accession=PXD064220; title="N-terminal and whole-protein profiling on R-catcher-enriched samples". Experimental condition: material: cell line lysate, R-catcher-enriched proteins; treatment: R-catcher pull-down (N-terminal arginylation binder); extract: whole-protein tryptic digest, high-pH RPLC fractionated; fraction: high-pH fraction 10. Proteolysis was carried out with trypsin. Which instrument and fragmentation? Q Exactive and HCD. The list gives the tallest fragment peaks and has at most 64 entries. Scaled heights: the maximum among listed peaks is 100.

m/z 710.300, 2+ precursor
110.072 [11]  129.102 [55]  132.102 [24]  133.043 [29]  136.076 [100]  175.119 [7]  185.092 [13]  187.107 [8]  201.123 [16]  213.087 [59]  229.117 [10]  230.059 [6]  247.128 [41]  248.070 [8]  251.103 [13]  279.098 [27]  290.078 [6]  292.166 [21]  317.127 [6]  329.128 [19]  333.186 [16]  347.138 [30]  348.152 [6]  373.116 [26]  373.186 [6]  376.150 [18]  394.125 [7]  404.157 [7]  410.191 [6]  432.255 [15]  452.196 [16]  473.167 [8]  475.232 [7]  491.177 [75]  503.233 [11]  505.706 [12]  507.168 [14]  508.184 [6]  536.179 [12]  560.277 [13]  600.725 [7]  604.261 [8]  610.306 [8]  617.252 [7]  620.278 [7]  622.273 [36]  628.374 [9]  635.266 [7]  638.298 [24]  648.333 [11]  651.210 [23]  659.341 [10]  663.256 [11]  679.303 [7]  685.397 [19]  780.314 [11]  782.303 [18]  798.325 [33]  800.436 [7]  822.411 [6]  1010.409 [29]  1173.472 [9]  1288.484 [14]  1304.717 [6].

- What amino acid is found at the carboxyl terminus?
  Leucine or isoleucine (L/I).

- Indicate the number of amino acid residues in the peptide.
  11 residues in total.

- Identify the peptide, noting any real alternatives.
  - YKC(+57.02)SVC(+57.02)PDYDL	0.99

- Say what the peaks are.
  y1 at 132.10 | imm. C(cam) at 133.04 | imm. Y at 136.08 | y2-H2O at 229.12 | y2 at 247.13 | b2 at 292.17 | internal C(+57.02)SV-H2O at 329.13 | internal C(+57.02)SV at 347.14 | internal C(+57.02)PD at 373.12 | internal PDY at 376.15 | internal DYD at 394.13 | y3 at 410.19 | b3 at 452.20 | internal KC(+57.02)SV at 475.23 | internal PDYD at 491.18 | b8 2+ at 505.71 | internal C(+57.02)SVC(+57.02) at 507.17 | internal C(+57.02)PDY at 536.18 | y5-H2O at 604.26 | a5 at 610.31 | y5 at 622.27 | b5 at 638.30 | b6-H2O at 780.31 | y6 at 782.30 | b6 at 798.33 | b8 at 1010.41 | b9 at 1173.47

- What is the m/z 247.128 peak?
  The peak at m/z 247.128 is y2: the last 2 residues (DL), charge 1+.

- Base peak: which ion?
  m/z: 136.076 | Ion: imm. Y | Description: the immonium ion of tyrosine

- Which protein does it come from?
  Sequestosome-1 (SQSTM1, Q13501), residues 140 to 150.

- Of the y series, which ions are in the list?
  y1, y2, y3, y5 and y6.